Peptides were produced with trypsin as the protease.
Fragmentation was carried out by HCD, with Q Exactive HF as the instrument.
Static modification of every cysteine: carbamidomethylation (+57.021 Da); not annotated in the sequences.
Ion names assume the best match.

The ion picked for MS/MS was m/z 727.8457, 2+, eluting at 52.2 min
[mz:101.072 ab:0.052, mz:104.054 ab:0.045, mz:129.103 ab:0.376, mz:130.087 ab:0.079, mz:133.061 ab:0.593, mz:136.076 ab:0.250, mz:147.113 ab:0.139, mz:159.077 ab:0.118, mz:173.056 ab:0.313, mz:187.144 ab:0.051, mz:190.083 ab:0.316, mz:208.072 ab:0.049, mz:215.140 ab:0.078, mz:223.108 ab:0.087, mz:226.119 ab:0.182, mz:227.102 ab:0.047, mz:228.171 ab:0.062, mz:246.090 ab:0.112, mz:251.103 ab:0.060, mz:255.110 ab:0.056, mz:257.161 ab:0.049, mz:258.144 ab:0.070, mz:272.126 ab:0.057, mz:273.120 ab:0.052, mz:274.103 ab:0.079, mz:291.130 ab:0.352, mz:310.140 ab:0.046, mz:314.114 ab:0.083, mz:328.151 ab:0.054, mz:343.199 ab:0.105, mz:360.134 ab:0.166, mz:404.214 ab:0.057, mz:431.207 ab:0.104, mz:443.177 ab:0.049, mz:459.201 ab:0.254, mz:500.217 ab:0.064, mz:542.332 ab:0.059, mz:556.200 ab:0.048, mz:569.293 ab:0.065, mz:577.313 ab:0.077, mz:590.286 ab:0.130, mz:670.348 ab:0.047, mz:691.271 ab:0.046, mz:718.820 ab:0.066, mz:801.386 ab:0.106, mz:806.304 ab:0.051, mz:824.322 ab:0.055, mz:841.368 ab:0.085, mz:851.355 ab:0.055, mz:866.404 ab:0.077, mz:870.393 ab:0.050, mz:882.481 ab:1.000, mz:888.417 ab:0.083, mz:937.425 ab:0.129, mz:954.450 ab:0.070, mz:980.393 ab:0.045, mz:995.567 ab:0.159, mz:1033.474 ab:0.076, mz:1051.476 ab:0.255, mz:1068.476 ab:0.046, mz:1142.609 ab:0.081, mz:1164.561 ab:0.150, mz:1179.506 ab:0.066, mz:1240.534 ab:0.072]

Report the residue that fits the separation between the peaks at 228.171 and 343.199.
The separation is 115.028, consistent with aspartate (D) at residue mass 115.027.

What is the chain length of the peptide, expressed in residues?
13 amino acid residues.

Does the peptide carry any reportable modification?
Modifications to report: none.

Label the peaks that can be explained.
133.06,y1
190.08,y2
291.13,y3
404.21,y4
228.17,b2
343.20,b3
569.29,b5
670.35,b6
801.39,b7
888.42,b8
1051.48,b9
1164.56,b10
173.06,y2-17
273.12,y3-18
274.10,y3-17
870.39,b8-18
1033.47,b9-18
310.14,int(PET-18)
328.15,int(PET)
443.18,int(DPET)
104.05,Imm-M
136.08,Imm-Y

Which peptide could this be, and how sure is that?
{"VKDPETMSYITGN": 0.99}

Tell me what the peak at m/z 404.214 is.
The peak at m/z 404.214 comes from y4, that is, the last 4 residues (ITGN), charge 1+.

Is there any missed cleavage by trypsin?
1: after K2.